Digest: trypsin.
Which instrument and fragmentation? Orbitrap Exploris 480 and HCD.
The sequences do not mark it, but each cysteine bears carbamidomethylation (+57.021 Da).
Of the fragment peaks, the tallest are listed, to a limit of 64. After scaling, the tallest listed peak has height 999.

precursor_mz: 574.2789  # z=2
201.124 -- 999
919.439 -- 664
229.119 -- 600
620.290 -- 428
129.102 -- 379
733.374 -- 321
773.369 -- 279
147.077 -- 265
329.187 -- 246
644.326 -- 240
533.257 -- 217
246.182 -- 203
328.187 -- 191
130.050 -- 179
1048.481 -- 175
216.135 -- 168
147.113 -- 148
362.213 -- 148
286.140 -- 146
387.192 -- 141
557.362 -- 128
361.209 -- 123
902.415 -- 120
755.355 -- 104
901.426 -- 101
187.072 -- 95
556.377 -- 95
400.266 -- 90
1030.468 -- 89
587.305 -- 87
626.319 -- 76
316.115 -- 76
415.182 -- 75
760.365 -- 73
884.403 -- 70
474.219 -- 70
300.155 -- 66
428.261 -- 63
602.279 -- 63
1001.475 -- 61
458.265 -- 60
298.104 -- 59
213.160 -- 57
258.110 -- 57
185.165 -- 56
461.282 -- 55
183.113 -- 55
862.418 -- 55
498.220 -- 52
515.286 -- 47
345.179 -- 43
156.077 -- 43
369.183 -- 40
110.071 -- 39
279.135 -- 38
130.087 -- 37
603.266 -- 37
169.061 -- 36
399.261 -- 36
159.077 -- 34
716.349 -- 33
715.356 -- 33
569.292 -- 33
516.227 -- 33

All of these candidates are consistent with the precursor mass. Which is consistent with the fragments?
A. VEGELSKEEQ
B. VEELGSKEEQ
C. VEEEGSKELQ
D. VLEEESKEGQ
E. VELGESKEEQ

A. Ion types: b and y; matched: 11 for A, 7 for B, 5 for C, 4 for D and 7 for E.

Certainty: very high
Ions assigned:
201.124  a2
919.439  y8
229.119  b2
620.290  y5
733.374  y6
147.077  y1
533.257  y4
130.050  y1-NH3
1048.481  y9
216.135  int(SK)
286.140  b3
902.415  y8-NH3
901.426  y8-H2O
187.072  int(EG)
1030.468  y9-H2O
316.115  int(EGE)
415.182  b4
474.219  int(SKEE)
300.155  int(GEL)
602.279  y5-H2O
1001.475  b9
458.265  int(ELSK)
298.104  int(EGE-H2O)
258.110  y2-H2O
862.418  y7
345.179  int(SKE)
603.266  y5-NH3
169.061  int(EG-H2O)
159.077  int(EG-CO)
716.349  y6-NH3
715.356  y6-H2O
516.227  y4-NH3